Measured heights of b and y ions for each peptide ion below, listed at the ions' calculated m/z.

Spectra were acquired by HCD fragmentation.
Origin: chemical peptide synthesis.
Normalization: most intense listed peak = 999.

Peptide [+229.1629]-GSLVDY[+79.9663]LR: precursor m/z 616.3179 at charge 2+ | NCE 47
175.12	999	y1
287.19	180	b1
288.20	120	y2
374.22	500	b2
487.31	649	b3
531.23	480	y3
586.38	220	b4
646.26	90	y4
701.40	979	b5
745.33	80	y5
858.41	30	y6
944.43	30	b6
945.44	30	y7

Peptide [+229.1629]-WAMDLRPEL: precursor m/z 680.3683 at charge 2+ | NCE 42
132.10	20	y1
261.14	40	y2
358.20	440	y3
416.25	350	b1
487.29	400	b2
501.77	90	b6(2+)
514.30	649	y4
618.33	180	b3
627.38	999	y5
733.35	959	b4
742.41	30	y6
846.44	100	b5
873.45	30	y7
944.49	70	y8

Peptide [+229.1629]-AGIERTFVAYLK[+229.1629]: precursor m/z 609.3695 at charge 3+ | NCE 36
120.08	444	Imm-F
301.21	174	b1
326.72	16	y3(2+)
358.23	79	b2
376.28	999	y1
378.73	412	b5(2+)
429.26	79	b6(2+)
471.31	190	b3
489.36	777	y2
502.79	127	b7(2+)
552.32	159	b8(2+)
587.84	222	b9(2+)
600.36	254	b4
613.88	238	y8(2+)
652.42	444	y3
669.37	190	b10(2+)
678.40	32	y9(2+)
723.46	507	y4
725.92	159	b11(2+)
763.45	174	y11(2+)
822.53	127	y5
969.60	63	y6
1070.64	63	y7
1174.68	32	b9

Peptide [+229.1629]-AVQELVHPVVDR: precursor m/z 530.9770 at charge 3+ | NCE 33
175.12	150	y1
290.15	10	y2
293.17	100	y5(2+)
301.21	20	b1
361.70	210	y6(2+)
389.21	30	y3
400.28	60	b2
467.78	20	y8(2+)
488.28	50	y4
503.80	130	b7(2+)
528.33	80	b3
585.34	999	y5
601.86	20	b9(2+)
651.39	10	b10(2+)
657.38	430	b4
708.91	50	b11(2+)
722.39	220	y6
770.46	440	b5
821.46	70	y7
869.53	529	b6
934.55	10	y8
1006.59	20	b7
1063.59	10	y9

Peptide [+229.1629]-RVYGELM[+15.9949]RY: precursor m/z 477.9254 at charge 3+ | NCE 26
182.08	300	y1
193.64	390	b1(2+)
243.17	110	b2(2+)
299.65	120	y4(2+)
324.71	70	b3(2+)
338.18	160	y2
353.22	140	b4(2+)
417.74	989	b5(2+)
474.28	999	b6(2+)
485.22	330	y3
547.80	450	b7(2+)
598.30	420	y4
727.34	120	y5
784.37	230	y6
834.47	70	b5

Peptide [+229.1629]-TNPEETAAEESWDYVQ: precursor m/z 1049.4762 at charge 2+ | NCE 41
147.08	569	y1
246.14	210	y2
331.22	270	b1
445.26	999	b2
542.31	70	b3
671.36	649	b4
800.40	809	b5
901.45	559	b6
972.48	679	b7
1043.52	400	b8
1172.56	280	b9
1301.61	120	b10
1388.64	50	b11

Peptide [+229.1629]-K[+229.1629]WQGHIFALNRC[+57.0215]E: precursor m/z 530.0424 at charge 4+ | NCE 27
148.06	20	y1
346.16	10	y5(2+)
365.89	310	b5(3+)
403.58	200	b6(3+)
451.29	20	b3(2+)
452.60	150	b7(3+)
455.22	30	y7(2+)
464.19	10	y3
476.28	130	b8(3+)
479.80	120	b4(2+)
511.76	20	y8(2+)
513.98	10	b9(3+)
548.33	999	b5(2+)
578.24	120	y4
604.03	10	b11(3+)
604.87	150	b6(2+)
678.40	20	b7(2+)
691.32	140	y5
713.92	30	b8(2+)
762.36	260	y6
909.42	240	y7
1022.51	20	y8

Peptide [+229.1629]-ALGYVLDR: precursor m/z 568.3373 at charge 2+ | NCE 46
175.12	999	y1
290.15	70	y2
301.21	370	b1
403.23	50	y3
414.29	180	b2
471.31	609	b3
502.30	40	y4
634.38	500	b4
665.36	20	y5
722.38	70	y6
733.44	100	b5
835.47	50	y7
961.56	30	b7

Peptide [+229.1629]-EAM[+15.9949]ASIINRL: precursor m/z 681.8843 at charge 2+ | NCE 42
132.10	23	y1
288.20	151	y2
359.21	999	b1
402.25	523	y3
430.25	523	b2
515.33	151	y4
577.29	116	b3
616.34	46	b9(2+)
628.41	209	y5
648.32	116	b4
715.45	186	y6
735.35	209	b5
786.48	418	y7
848.44	105	b6
961.52	23	b7
1004.56	12	y9
1075.57	12	b8

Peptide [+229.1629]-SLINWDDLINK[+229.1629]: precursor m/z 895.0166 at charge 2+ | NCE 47
317.20	999	b1
376.28	200	y1
430.29	639	b2
490.32	180	y2
543.37	230	b3
603.40	60	y3
657.41	180	b4
716.49	40	y4
831.51	20	y5
843.49	10	b5
946.54	10	y6
958.52	30	b6
1073.55	100	b7

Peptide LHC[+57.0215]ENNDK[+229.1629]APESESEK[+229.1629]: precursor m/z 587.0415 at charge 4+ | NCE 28
251.15	80	b2
253.16	10	y2(2+)
296.68	120	y3(2+)
376.28	320	y1
384.66	20	b6(2+)
404.72	20	y5(2+)
411.18	20	b3
414.20	60	b8(3+)
437.88	30	b9(3+)
442.17	30	b7(2+)
505.32	210	y2
513.25	20	b11(3+)
517.76	300	y7(2+)
540.22	10	b4
542.26	30	b12(3+)
553.28	40	y8(2+)
585.27	50	b13(3+)
592.35	420	y3
614.28	40	b14(3+)
620.80	250	b8(2+)
654.27	20	b5
656.32	999	b9(2+)
721.39	50	y4
731.91	20	y9(2+)
769.37	180	b11(2+)
808.42	80	y5
812.88	70	b12(2+)
877.40	100	b13(2+)
920.92	20	b14(2+)
937.47	20	y6
1034.52	40	y7